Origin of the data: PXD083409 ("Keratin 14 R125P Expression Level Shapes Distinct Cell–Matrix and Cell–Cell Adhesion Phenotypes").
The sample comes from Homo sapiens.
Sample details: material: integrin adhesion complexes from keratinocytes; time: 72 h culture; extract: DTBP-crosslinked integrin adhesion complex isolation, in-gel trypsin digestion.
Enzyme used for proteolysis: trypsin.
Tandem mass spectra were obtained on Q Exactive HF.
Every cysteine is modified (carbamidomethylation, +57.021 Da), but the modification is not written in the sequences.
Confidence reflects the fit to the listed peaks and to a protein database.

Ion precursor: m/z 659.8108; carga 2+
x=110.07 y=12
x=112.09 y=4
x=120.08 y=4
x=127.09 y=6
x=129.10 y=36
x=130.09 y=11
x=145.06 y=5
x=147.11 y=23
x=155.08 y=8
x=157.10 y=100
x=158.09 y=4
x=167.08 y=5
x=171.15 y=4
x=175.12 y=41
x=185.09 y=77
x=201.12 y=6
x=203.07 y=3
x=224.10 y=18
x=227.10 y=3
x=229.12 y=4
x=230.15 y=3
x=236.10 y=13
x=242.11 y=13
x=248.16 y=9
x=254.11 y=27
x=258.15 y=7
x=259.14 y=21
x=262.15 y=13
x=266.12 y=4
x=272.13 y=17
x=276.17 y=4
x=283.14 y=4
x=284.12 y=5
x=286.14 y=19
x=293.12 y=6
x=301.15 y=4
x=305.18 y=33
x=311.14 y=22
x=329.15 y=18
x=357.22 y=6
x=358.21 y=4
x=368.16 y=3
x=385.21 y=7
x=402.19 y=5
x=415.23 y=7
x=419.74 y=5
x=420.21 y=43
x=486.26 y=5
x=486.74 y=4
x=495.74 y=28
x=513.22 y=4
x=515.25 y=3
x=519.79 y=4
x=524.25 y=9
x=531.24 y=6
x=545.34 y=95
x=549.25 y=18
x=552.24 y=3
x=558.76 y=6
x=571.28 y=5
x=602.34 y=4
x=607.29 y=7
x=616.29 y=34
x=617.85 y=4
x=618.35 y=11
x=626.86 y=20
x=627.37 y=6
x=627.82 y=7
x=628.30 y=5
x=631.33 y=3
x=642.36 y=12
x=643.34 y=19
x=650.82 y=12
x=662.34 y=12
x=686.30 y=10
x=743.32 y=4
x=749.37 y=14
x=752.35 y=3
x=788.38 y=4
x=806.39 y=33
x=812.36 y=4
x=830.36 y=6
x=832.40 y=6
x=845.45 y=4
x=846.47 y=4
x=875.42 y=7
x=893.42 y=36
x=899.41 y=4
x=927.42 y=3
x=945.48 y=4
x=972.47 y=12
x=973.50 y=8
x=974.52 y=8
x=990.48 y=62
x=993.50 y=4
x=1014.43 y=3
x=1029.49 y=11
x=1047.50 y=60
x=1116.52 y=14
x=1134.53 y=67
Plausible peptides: {"SPSGPSGSLEN[Deamidated]GTK": "secure"}
Mods: deamidation on N11
Elemental formula: C53H87N15O24
Theoretical neutral mass: 1317.6048 Da
Mass error: +1.7 ppm
Bond coverage: 13 of 13
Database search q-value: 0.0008
Species: Homo sapiens
Observed mass: 1317.607 Da
Labelled peaks: y1 +K (147.11), y2 +T (248.16), y3 +G (305.18), y4 +N[Deamidated] (420.21), y5 +E (549.25), y6 +L (662.34), y7 +S (749.37), y8 +G (806.39), y9 +S (893.42), y10 +P (990.48), y10++ (495.74), y11 +G (1047.50), y11++ (524.25), y12 +S (1134.53), y13++ +P (616.29), b2 +SP (185.09), b3 +S (272.13), b4 +G (329.15), b10 (899.41), b11 +N[Deamidated] (1014.43), y1-H2O (129.10), y1-NH3 (130.09), y2-H2O (230.15), y5-H2O (531.24), y8-H2O (788.38), y9-H2O (875.42), y10-H2O (972.47), y10-H2O++ (486.74), y11-H2O (1029.49), y11-H2O++ (515.25), y12-H2O (1116.52), y12-H2O++ (558.76), y13-H2O++ (607.29), b2-H2O (167.08), b3-H2O (254.11), b4-H2O (311.14), b7-H2O (552.24), b9-H2O (752.35), a2 (157.10), a4 (301.15), int(GP-CO) (127.09), int(SG) (145.06), int(GP) (155.08), int(SL) (201.12), int(PSG-H2O) (224.10), int(PSG) (242.11), int(GSL) (258.15), int(PSGSLE) (571.28)